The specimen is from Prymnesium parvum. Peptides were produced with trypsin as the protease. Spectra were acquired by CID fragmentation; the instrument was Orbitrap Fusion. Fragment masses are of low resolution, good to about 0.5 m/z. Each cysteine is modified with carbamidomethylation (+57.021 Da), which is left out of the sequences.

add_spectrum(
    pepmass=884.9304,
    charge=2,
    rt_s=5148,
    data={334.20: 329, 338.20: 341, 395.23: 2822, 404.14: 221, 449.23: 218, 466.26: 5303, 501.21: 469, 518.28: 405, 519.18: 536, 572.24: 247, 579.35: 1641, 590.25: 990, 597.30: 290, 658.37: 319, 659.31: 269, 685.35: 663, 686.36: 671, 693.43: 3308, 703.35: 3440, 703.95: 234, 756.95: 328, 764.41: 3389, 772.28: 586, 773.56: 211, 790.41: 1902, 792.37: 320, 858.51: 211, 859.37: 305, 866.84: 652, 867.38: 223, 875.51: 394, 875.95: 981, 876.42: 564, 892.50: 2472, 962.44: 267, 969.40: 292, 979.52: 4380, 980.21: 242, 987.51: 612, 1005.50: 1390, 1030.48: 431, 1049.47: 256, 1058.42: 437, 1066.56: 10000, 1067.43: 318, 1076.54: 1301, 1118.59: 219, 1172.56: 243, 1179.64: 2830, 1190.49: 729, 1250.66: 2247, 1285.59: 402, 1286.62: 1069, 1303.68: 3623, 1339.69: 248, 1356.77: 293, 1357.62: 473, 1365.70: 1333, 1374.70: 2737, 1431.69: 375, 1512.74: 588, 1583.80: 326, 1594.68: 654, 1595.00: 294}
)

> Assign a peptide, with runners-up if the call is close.
1. GQAFDALSSQANIAGYR (almost certain, 99%)

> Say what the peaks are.
ion	m/z
y10	1066.56
y4	466.26
y9	979.52
b13	1303.68
b7	703.35
y7	764.41
y6	693.43
y11	1179.64
y3	395.23
b14	1374.70
y8	892.50
y12	1250.66
b8	790.41
y5	579.35
b10	1005.50
y13	1365.70
b11	1076.54
b13-NH3	1286.62
b6	590.25
p-H2O^2+	875.95
b12	1190.49
b7-NH3	686.36
b7-H2O	685.35
b16	1594.68
b10-H2O	987.51
y14	1512.74
b5	519.18
b14-NH3	1357.62
b5-H2O	501.21
b11-H2O	1058.42
b13-H2O	1285.59
y8-NH3	875.51
b15	1431.69
y2	338.20
y14^2+	756.95
y15	1583.80
y15^2+	792.37
y10 iso1	1067.43
b9-H2O	859.37
b14-H2O	1356.77
y9-NH3	962.44
y10-NH3	1049.47
b6-H2O	572.24
b12-H2O	1172.56
b4	404.14
y4-NH3	449.23

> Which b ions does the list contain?
b4, b5, b6, b7, b8, b10, b11, b12, b13, b14, b15 and b16.

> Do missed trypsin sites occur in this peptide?
The peptide contains none.